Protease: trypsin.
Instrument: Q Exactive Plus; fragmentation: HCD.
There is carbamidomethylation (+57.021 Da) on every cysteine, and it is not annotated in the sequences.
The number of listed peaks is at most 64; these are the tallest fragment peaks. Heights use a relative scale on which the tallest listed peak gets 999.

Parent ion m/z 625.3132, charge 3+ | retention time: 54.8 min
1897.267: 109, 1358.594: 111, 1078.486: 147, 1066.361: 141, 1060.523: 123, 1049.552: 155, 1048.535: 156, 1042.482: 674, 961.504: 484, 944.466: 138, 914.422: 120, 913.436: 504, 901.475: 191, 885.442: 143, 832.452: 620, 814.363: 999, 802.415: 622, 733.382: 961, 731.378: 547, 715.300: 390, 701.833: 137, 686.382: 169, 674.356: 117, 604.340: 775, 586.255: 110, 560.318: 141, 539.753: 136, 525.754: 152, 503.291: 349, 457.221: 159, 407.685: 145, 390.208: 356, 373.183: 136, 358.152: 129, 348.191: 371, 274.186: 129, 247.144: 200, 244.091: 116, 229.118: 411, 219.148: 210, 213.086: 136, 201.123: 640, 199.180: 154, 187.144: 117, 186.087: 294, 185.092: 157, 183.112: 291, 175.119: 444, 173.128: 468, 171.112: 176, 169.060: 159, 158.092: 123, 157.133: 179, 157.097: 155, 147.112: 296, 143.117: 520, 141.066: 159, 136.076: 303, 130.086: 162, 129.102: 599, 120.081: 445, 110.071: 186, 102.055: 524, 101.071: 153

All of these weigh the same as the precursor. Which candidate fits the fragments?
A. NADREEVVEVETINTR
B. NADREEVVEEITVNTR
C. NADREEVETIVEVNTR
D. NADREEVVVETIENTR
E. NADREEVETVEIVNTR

Choice A, NADREEVVEVETINTR.

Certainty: 99%
Explained peaks: 814.363 -> b7; 733.382 -> y6; 604.340 -> y5; 1042.482 -> b9; 201.123 -> int. EV-CO; 832.452 -> y7; 102.055 -> immonium E; 913.436 -> b8; 961.504 -> y8; 175.119 -> y1; 229.118 -> int. EV; 715.300 -> b6; 390.208 -> y3; 503.291 -> y4; 186.087 -> b2; 169.060 -> b2-NH3; 407.685 -> b7++; 885.442 -> a8; 944.466 -> y8-NH3; 373.183 -> y3-NH3; 358.152 -> b6++; 158.092 -> a2; 586.255 -> b5